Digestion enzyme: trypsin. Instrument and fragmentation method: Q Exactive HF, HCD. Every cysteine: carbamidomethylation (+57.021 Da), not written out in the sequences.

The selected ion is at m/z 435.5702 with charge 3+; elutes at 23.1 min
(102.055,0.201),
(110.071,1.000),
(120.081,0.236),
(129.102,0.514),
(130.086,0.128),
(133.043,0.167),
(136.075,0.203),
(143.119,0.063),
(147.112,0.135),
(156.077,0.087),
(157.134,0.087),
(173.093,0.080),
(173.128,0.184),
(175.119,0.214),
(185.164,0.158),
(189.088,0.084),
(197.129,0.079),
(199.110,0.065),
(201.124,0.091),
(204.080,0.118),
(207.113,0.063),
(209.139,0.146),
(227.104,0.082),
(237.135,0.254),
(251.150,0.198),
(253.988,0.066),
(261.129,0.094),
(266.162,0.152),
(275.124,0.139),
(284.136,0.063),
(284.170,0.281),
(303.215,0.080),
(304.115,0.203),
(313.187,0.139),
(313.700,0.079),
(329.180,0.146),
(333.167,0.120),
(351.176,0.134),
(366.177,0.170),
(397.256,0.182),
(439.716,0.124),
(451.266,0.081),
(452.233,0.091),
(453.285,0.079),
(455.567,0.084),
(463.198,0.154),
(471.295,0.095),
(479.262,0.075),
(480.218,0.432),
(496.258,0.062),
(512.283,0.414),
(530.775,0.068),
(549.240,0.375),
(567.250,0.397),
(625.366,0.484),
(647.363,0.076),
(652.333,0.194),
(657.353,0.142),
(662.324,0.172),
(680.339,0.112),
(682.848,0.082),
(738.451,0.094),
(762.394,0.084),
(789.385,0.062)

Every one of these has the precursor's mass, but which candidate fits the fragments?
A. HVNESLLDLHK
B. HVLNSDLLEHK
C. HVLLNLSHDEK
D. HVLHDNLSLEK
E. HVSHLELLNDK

(A)

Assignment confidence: 0.99
Fragment ions: imm. E at 102.06; imm. H at 110.07; y1-H2O+ at 129.10; y1-NH3+ at 130.09; y1+ at 147.11; internal SL-CO at 173.13; internal SL at 201.12; a2+ at 209.14; b2+ at 237.14; internal LH at 251.15; y2-H2O+ at 266.16; b5-H2O++ at 275.12; y2+ at 284.17; y5++ at 313.19; b3-H2O+ at 333.17; b3+ at 351.18; internal DLH at 366.18; y3+ at 397.26; b4-NH3+ at 463.20; internal LDLH at 479.26; b4+ at 480.22; y4+ at 512.28; b5-H2O+ at 549.24; b5+ at 567.25; y5+ at 625.37; b6-H2O+ at 662.32; b6+ at 680.34; y6+ at 738.45